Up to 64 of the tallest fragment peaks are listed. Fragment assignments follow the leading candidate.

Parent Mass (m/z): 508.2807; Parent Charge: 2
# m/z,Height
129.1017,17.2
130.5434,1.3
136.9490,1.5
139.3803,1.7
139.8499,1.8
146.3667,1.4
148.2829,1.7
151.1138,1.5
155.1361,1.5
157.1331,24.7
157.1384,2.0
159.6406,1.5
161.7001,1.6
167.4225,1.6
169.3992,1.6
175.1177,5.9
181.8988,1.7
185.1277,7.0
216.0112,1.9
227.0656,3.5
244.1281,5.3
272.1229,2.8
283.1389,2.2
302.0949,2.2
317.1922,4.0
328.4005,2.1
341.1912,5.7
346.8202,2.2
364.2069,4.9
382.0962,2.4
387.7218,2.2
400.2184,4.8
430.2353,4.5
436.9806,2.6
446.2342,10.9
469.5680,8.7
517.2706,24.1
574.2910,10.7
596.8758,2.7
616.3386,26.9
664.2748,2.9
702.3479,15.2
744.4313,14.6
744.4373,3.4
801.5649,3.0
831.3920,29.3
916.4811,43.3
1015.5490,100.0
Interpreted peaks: y1 (175.1177), y4 (517.2706), y5 (616.3386), y6 (744.4373), y7^2 (430.2353), y8 (916.4811), b3 (272.1229), b4 (400.2184), y6-17^2 (364.2069), a2 (129.1017), a3 (244.1281), p (1015.5490)
Interpretation: VGDKVENVR
Match probability: 99%
Close rivals: none close
Monoisotopic mass: 1014.5458 Da
Precursor mass error: +1.0 ppm
Matched intensity: 57%
Bond coverage: 6 of 8

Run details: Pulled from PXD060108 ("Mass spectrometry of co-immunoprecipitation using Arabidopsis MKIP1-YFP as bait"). The sample was sourced from Arabidopsis thaliana. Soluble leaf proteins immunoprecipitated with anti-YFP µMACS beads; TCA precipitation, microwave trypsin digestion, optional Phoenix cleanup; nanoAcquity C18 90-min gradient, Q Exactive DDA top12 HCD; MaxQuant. Sample conditions: strain: Col-0; extract: anti-YFP co-immunoprecipitate. Digestion: trypsin. These spectra were measured on Q Exactive. Fragment m/z values are singly charged equivalents where a charge could be assigned, and as recorded otherwise.